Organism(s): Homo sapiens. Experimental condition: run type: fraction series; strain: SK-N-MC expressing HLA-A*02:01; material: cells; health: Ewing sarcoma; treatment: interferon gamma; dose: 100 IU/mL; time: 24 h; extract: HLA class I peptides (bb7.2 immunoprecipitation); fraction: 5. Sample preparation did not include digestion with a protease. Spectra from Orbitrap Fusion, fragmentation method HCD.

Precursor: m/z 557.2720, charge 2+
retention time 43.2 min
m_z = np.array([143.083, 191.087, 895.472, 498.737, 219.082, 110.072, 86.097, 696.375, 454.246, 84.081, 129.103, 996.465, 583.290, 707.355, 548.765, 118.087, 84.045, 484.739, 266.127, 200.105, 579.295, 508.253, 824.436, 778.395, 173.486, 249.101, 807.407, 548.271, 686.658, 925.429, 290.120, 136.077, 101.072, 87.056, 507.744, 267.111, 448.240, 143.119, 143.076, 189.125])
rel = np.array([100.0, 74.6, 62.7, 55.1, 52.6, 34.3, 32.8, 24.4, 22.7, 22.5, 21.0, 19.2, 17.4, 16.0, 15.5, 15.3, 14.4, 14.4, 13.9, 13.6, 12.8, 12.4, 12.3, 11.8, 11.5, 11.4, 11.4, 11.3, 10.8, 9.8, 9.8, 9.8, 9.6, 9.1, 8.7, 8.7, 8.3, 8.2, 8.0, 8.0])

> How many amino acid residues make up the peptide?
10 residues long.

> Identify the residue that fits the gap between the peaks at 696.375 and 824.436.
A difference of 128.061 is observed; it matches glutamine (Q), residue mass 128.059.

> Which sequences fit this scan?
- SMAQLEHQAV	very high, 99%

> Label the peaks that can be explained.
E-H2O immonium = 84.045; L/I immonium = 86.097; Q immonium = 101.072; H immonium = 110.072; y1 = 118.087; y2 = 189.125; a2 = 191.087; internal-AQ = 200.105; b2 = 219.082; internal-EH-H2O = 249.101; internal-HQ = 266.127; internal-EH = 267.111; b3 = 290.120; y8++ = 448.240; y4 = 454.246; b9++ = 498.737; internal-QLEH = 508.253; precursor-H2O++ = 548.271; precursor-NH3++ = 548.765; y5 = 583.290; y6 = 696.375; y7-NH3 = 807.407; y7 = 824.436; y8 = 895.472; b8 = 925.429; b9 = 996.465

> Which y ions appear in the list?
y1, y2, y4, y5, y6, y7 and y8.

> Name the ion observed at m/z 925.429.
The ion at m/z 925.429 is b8, corresponding to the first 8 residues (SMAQLEHQ), charge 1+.

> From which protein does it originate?
Pre-mRNA-splicing factor SPF27 (BCAS2, O75934), residues 110 to 119.

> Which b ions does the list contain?
b2, b3, b8 and b9.